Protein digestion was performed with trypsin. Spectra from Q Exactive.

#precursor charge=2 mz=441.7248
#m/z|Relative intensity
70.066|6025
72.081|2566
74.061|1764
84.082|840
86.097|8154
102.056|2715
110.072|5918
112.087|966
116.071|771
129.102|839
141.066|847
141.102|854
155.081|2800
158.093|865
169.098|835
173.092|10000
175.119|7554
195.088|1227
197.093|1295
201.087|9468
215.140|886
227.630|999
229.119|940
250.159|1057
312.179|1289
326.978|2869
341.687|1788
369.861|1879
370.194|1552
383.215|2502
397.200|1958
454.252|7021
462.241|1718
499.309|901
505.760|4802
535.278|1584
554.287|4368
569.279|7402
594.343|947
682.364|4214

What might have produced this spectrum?
- AELDAAHR - 0.99

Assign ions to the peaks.
y1 +R = 175.12; y2 +H = 312.18; y3 +A = 383.22; y4 +A = 454.25; y4++ = 227.63; y5 +D = 569.28; y6 +L = 682.36; y6++ = 341.69; b2 +AE = 201.09; y1-NH3 = 158.09; y7-H2O++ = 397.20; a2 = 173.09; int. LD = 229.12; imm. L/I = 86.10; imm. E = 102.06; imm. H = 110.07; imm. R-NH3 = 112.09